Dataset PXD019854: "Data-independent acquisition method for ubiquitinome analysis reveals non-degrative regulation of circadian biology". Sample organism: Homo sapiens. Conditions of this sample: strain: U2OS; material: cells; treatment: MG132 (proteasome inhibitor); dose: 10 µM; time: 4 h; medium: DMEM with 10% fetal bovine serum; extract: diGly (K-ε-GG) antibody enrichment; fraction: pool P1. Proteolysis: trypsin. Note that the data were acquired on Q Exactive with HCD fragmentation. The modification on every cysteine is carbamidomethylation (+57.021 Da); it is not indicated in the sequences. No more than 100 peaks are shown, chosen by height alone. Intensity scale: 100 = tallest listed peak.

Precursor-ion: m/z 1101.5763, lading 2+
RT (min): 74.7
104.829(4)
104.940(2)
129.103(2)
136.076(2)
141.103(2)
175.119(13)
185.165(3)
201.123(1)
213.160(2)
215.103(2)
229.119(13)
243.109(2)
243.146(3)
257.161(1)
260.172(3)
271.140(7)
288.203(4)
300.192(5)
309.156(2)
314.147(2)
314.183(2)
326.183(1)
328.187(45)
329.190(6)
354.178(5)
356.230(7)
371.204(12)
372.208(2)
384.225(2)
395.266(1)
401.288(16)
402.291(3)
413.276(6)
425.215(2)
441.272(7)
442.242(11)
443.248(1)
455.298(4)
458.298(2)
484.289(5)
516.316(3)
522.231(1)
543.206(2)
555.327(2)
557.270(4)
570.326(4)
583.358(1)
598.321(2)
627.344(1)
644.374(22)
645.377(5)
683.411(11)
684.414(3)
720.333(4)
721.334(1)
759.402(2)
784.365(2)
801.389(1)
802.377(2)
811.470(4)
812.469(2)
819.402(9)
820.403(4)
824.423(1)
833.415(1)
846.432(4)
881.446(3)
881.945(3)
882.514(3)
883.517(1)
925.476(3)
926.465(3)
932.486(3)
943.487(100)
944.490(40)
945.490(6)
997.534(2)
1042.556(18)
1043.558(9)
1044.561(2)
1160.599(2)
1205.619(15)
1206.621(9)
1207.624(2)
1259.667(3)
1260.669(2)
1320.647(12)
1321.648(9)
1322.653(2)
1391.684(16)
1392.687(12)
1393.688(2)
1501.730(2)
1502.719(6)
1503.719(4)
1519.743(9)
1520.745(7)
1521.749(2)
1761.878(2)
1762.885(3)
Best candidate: IDVIK(gg)QADYVPSDQDLLR
Confidence in the match: 0.99
Formula: C96H156N26O33
Theoretical neutral mass: 2201.1328 Da
Matched intensity: 88%
Bonds covered: 16 of 17
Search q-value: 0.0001
Labelled peaks:
ion	m/z
immonium Y	136.076
y(1)	175.119
internal VI-CO	185.165
a(2)	201.123
internal VI	213.160
internal DV	215.103
b(2)	229.119
y(2)	288.203
a(3)	300.192
b(3)	328.187
b(3) isotope	329.190
internal IK(gg)	356.230
internal K(gg)Q	371.204
internal K(gg)Q isotope	372.208
y(3)	401.288
y(3) isotope	402.291
a(4)	413.276
b(4)	441.272
internal K(gg)QA	442.242
internal K(gg)QA isotope	443.248
internal VIK(gg)	455.298
internal IK(gg)Q	484.289
y(4)	516.316
internal PSDQD	543.206
internal IK(gg)QA	555.327
internal K(gg)QAD	557.270
internal DVIK(gg)	570.326
internal VIK(gg)Q	583.358
y(5)-NH3	627.344
y(5)	644.374
y(5) isotope	645.377
b(5)	683.411
b(5) isotope	684.414
y(6)	759.402
b(6)	811.470
b(6) isotope	812.469
y(7)	846.432
y(14)^2	881.446
y(14)^2 isotope	881.945
b(7)	882.514
b(7) isotope	883.517
y(8)-H2O	925.476
y(8)-NH3	926.465
y(8)	943.487
y(8) isotope	944.490
y(8) 2nd isotope	945.490
b(8)	997.534
y(9)	1042.556
y(9) isotope	1043.558
y(9) 2nd isotope	1044.561
b(9)	1160.599
y(10)	1205.619
y(10) isotope	1206.621
y(10) 2nd isotope	1207.624
b(10)	1259.667
b(10) isotope	1260.669
y(11)	1320.647
y(11) isotope	1321.648
y(11) 2nd isotope	1322.653
y(12)	1391.684
y(12) isotope	1392.687
y(12) 2nd isotope	1393.688
y(13)-H2O	1501.730
y(13)-NH3	1502.719
y(13)-NH3 isotope	1503.719
y(13)	1519.743
y(13) isotope	1520.745
y(13) 2nd isotope	1521.749
y(14)	1761.878
y(14) isotope	1762.885